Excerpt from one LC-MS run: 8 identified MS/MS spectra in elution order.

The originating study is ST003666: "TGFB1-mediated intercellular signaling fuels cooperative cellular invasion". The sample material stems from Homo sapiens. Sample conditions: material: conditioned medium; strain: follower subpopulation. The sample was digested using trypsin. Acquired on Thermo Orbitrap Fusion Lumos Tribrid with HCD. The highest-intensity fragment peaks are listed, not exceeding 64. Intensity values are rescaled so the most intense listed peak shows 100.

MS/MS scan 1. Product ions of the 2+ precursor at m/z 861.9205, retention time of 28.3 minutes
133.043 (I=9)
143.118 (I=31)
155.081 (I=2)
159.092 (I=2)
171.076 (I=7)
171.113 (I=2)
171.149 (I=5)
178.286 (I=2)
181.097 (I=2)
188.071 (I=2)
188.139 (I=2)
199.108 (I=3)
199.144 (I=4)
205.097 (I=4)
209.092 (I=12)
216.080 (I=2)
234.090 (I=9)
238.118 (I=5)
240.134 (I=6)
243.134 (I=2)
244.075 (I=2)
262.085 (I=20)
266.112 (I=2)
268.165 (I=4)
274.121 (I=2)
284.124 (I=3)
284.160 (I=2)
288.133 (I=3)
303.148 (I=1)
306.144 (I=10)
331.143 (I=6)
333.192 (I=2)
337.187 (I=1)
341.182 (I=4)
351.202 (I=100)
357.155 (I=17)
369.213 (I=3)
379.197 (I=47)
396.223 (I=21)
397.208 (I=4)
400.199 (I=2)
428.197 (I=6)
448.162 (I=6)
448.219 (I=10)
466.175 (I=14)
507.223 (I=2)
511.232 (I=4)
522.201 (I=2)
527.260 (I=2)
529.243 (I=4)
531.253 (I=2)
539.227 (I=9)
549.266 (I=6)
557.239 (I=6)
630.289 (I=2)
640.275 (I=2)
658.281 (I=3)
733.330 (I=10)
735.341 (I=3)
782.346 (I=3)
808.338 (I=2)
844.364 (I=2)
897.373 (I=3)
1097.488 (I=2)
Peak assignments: 133.04 [Imm-C(cam)], 171.15 [a2], 199.14 [b2], 782.35 [y6], 897.37 [y7], 507.22 [y4], 1097.49 [y9]
Suggested sequence: VVIEGQTVDFQC[+57.0215]EAK
Reliability: 90%
Backbone bonds with an ion: 5 of 14

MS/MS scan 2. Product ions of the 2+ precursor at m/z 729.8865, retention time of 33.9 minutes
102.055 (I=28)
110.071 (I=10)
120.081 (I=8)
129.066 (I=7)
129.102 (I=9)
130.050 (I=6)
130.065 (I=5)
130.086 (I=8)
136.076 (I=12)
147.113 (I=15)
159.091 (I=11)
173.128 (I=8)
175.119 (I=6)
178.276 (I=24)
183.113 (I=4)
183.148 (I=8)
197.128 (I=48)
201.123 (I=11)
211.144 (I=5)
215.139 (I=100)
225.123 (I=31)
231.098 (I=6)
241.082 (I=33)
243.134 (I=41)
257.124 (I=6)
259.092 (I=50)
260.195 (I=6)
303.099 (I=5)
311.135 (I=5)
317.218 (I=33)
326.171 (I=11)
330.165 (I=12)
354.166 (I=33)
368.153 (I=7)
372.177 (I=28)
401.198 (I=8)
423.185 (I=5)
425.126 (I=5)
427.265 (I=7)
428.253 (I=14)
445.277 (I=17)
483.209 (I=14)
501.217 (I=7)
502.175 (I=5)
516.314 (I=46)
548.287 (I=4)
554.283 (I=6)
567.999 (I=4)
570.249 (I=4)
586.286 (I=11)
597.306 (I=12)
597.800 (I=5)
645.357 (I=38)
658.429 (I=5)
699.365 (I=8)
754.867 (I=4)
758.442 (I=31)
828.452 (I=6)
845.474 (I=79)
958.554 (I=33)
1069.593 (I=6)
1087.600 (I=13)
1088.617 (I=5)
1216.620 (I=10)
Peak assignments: 215.14 [a2], 845.47 [y8], 259.09 [internal EE], 516.31 [y5], 243.13 [b2], 645.36 [y6], 241.08 [internal EE-H2O], 317.22 [y3], 354.17 [b3-H2O], 958.55 [y9], 758.44 [y7], 225.12 [b2-H2O], 102.06 [a1], 372.18 [b3], 445.28 [y4], 147.11 [y1], 428.25 [y4-NH3], 483.21 [b4-H2O], 1087.60 [y10], 330.17 [internal ELS], 201.12 [internal LS], 129.10 [y1-H2O], 130.09 [y1-NH3], 173.13 [internal LS-CO], 427.27 [y4-H2O], 501.22 [b4], 1069.59 [y10-H2O], 828.45 [y8-NH3], 260.20 [y2], 231.10 [internal EE-CO], 257.12 [internal AQG], 183.11 [internal LS-H2O]
Suggested sequence: ELEELSLEAQGIK
Reliability: 99%
Backbone bonds with an ion: 11 of 12

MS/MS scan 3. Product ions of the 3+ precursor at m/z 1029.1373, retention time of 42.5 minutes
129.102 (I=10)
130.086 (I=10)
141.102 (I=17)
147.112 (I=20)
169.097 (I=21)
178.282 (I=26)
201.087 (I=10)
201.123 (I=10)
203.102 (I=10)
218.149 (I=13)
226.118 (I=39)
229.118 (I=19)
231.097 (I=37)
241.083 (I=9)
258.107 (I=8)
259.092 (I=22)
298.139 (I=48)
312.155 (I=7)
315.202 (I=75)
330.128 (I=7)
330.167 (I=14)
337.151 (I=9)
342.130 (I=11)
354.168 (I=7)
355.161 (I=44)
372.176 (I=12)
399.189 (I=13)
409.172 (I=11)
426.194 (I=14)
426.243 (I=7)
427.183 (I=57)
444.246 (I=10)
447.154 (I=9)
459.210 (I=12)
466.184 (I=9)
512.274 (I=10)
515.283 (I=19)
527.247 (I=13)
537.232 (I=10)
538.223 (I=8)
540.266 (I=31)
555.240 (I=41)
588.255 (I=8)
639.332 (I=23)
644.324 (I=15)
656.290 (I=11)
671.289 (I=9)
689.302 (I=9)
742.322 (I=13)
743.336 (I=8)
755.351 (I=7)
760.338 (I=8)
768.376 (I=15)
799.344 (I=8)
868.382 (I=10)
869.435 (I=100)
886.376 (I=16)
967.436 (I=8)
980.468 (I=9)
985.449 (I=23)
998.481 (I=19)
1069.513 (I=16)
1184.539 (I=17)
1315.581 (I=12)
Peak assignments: 869.44 [y8], 315.20 [y3], 427.18 [internal PAEE], 298.14 [internal PAE], 355.16 [internal EPQ], 555.24 [internal PQEAE], 226.12 [internal PQ], 231.10 [b2], 540.27 [internal PAEEL], 639.33 [internal PAEELV], 985.45 [b10-H2O], 259.09 [internal EE], 169.10 [internal PA], 147.11 [y1], 515.28 [y5], 998.48 [y9], 229.12 [internal EV], 1184.54 [y11], 141.10 [internal PA-CO], 1069.51 [y10], 886.38 [b9-H2O], 644.32 [y6], 330.17 [b3], 742.32 [b7-H2O], 218.15 [y2], 1315.58 [y12], 459.21 [b4], 372.18 [internal EEL], 129.10 [y1-H2O], 130.09 [y1-NH3], 201.09 [internal AE], 203.10 [a2], 444.25 [y4], 201.12 [y2-NH3], 337.15 [internal EPQ-H2O], 671.29 [b6-H2O], 689.30 [b6], 241.08 [internal EE-H2O], 447.15 [internal EMDA], 980.47 [y9-H2O], 588.26 [b5], 799.34 [b8-H2O], 258.11 [internal QE], 760.34 [b7], 312.16 [b3-H2O], 755.35 [y7-NH3], 330.13 [internal AEE], 354.17 [internal EEL-H2O]
Suggested sequence: TEVEETAGSVPAEELVEMDAEPQEAEPAK
Reliability: 99%
Backbone bonds with an ion: 17 of 28

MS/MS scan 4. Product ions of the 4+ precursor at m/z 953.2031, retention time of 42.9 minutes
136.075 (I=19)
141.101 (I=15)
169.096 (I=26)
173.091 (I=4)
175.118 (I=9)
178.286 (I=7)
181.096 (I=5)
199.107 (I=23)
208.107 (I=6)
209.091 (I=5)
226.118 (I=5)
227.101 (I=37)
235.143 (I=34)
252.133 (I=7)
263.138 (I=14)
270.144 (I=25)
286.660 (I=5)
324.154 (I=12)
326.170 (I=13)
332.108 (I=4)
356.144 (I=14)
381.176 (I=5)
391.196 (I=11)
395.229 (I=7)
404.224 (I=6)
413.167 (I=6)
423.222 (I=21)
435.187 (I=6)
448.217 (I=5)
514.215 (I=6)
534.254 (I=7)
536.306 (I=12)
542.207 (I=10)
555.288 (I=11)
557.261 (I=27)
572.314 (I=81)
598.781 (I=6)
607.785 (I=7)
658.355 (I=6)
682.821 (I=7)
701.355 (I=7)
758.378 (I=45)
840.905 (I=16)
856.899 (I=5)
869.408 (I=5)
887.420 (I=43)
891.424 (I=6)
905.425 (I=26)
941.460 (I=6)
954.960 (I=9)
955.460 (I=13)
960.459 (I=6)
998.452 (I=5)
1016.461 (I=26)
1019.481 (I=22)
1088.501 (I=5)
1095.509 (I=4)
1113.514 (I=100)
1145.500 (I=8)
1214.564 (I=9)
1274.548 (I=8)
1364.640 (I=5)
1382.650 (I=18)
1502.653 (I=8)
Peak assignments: 1113.51 [y10], 572.31 [y5], 758.38 [y7], 887.42 [y8], 227.10 [internal PE], 235.14 [a2], 557.26 [y10^2], 169.10 [internal PA], 1016.46 [y9], 270.14 [internal PAT], 199.11 [internal TP], 423.22 [internal PPEV], 136.08 [Imm-Y], 1382.65 [y13], 141.10 [internal PA-CO], 263.14 [b2], 356.14 [internal PEE], 326.17 [internal PEV], 536.31 [internal PPEVI], 324.15 [internal PPE], 391.20 [b3], 555.29 [y5-NH3], 542.21 [internal PEEGE], 1214.56 [y11], 175.12 [y1], 252.13 [internal PAT-H2O], 682.82 [y13-H2O^2], 701.36 [y6], 607.79 [y11^2], 404.22 [y3], 598.78 [y11-H2O^2], 413.17 [internal PEEG], 181.10 [internal TP-H2O], 998.45 [y9-H2O], 226.12 [internal QP], 286.66 [y5^2], 869.41 [y8-H2O], 1364.64 [y13-H2O], 209.09 [internal PE-H2O], 173.09 [internal AT], 1095.51 [y10-H2O], 332.11 [internal SDE]
Suggested sequence: YVQPPEVIGPMRPEQFSDEVEPATPEEGEPATQR
Reliability: 90%
Backbone bonds with an ion: 12 of 33

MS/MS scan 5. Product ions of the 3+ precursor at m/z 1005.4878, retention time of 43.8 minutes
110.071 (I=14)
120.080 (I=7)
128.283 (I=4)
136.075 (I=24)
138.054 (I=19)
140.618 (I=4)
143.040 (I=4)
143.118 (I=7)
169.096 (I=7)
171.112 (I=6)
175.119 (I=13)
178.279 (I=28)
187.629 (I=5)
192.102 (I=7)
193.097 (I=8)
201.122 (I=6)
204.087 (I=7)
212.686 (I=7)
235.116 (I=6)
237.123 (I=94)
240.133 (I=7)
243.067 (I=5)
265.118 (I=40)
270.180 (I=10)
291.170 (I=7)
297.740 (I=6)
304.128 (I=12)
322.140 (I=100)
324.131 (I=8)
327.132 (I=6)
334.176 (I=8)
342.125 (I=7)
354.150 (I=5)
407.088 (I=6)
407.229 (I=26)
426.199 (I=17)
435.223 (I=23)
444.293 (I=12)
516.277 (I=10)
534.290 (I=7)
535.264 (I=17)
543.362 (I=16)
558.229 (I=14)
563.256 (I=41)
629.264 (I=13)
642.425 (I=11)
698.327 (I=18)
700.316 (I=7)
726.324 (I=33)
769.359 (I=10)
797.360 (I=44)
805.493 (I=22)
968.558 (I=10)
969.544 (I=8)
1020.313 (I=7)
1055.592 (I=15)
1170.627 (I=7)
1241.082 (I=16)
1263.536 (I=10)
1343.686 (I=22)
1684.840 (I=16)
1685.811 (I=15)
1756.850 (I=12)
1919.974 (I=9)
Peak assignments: 322.14 [b3], 237.12 [a2], 563.26 [internal PAAGEH], 265.12 [b2], 407.23 [a4], 136.08 [Imm-Y], 435.22 [b4], 805.49 [y7], 1343.69 [y12], 426.20 [internal YYV], 543.36 [y5], 1241.08 [y23^2], 1684.84 [y15], 1055.59 [y9], 110.07 [Imm-H], 175.12 [y1], 304.13 [b3-H2O], 444.29 [y4], 642.43 [y6], 270.18 [internal GLV], 968.56 [y8], 516.28 [b5-H2O], 324.13 [internal GEH], 334.18 [internal YGL], 143.12 [internal GL-CO], 534.29 [b5], 240.13 [internal PAA], 169.10 [internal PA], 327.13 [internal YY], 171.11 [internal GL]
Suggested sequence: TYGLVPAAGEHYAPEDSSNSYYVVAVVR
Reliability: 90%
Backbone bonds with an ion: 13 of 27

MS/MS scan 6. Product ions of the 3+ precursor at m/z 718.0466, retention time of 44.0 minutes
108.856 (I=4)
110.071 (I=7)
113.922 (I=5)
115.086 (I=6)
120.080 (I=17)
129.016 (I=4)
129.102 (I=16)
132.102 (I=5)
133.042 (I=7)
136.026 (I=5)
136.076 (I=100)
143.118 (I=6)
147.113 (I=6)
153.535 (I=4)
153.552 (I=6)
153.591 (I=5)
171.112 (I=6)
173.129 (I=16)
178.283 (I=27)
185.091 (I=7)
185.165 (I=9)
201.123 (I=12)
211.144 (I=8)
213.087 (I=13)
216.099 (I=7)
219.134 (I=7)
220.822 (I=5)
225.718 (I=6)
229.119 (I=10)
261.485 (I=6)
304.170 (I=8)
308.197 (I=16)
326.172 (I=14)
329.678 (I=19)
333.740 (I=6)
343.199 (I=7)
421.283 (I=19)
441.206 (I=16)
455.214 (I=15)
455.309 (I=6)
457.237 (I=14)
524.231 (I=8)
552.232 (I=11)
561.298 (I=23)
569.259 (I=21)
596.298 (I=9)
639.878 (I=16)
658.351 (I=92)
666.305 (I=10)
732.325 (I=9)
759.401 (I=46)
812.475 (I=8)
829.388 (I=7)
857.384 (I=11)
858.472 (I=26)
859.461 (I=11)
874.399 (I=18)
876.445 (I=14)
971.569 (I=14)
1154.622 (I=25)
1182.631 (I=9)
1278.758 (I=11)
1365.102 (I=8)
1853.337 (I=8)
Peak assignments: 136.08 [Imm-Y], 658.35 [y6], 759.40 [y7], 858.47 [y8], 561.30 [y5], 569.26 [internal PDLEN], 329.68 [y6^2], 421.28 [internal PPLL], 874.40 [b8], 308.20 [internal PPL], 639.88 [y12^2], 129.10 [y1-H2O], 455.21 [internal PDLE], 326.17 [internal PDL], 457.24 [y4-NH3], 971.57 [y9], 213.09 [internal PD], 201.12 [y2-NH3], 1278.76 [y12], 857.38 [b8-NH3], 229.12 [internal DL], 211.14 [internal PL], 216.10 [internal SQ], 185.09 [internal PS], 147.11 [y1], 115.09 [a2]
Suggested sequence: AAYPDLENPPLLVTPSQQAK
Reliability: 90%
Backbone bonds with an ion: 7 of 19

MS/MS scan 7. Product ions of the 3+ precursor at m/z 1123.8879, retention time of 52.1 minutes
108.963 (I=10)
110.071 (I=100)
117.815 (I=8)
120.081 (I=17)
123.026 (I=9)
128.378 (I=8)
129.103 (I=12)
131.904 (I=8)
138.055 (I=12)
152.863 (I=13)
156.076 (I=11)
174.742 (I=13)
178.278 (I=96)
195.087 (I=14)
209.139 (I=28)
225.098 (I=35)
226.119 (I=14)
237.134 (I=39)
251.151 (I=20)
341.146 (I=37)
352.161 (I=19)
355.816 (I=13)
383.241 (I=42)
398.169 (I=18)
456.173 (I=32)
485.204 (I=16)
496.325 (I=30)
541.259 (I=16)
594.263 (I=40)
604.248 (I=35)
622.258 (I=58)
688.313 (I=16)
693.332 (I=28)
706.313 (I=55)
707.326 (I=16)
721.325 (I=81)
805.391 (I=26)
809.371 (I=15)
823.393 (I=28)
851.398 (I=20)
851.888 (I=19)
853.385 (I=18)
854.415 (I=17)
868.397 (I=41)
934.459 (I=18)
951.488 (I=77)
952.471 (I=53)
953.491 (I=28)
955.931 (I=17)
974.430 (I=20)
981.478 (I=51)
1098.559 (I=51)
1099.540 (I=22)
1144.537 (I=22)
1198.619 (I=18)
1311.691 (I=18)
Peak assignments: 110.07 [Imm-H], 721.33 [b7], 951.49 [y8], 622.26 [b6], 706.31 [internal PNEDLH], 1098.56 [y9], 981.48 [b9], 383.24 [y3], 868.40 [b8], 594.26 [a6], 237.13 [internal HV], 341.15 [internal PQD], 604.25 [b6-H2O], 456.17 [internal PNED], 496.33 [y4], 953.49 [a9], 209.14 [internal HV-CO], 693.33 [a7], 1144.54 [b10], 251.15 [internal LH], 851.40 [b15^2], 352.16 [b4-H2O], 934.46 [y8-NH3], 398.17 [internal GPQD], 120.08 [Imm-F], 688.31 [b12-NH3^2], 485.20 [b5], 226.12 [internal PQ], 195.09 [internal HG], 129.10 [y1-H2O]
Suggested sequence: SGPQDHVFIYFTDHGSTGILVFPNEDLHVK
Reliability: 90%
Backbone bonds with an ion: 11 of 29

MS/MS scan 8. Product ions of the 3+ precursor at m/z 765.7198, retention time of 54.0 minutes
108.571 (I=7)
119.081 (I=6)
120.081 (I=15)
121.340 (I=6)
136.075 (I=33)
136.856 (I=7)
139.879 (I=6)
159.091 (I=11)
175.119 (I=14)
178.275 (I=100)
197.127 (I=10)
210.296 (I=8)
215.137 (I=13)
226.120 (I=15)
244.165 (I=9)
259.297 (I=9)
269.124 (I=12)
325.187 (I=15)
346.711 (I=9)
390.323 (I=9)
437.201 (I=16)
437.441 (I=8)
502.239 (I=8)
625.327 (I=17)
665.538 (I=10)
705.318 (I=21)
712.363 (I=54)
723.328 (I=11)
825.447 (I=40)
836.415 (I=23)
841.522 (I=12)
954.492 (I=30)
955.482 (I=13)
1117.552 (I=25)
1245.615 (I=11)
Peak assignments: 712.36 [y6], 825.45 [y7], 136.08 [Imm-Y], 954.49 [y8], 1117.55 [y9], 836.42 [b8], 705.32 [b7-H2O], 625.33 [y5], 437.20 [b4-H2O], 175.12 [y1], 215.14 [internal IT], 269.12 [internal PNG], 1245.62 [y10], 723.33 [b7], 197.13 [internal IT-H2O]
Suggested sequence: EPLDPNGIITQYEISYSSIR
Reliability: 90%
Backbone bonds with an ion: 9 of 19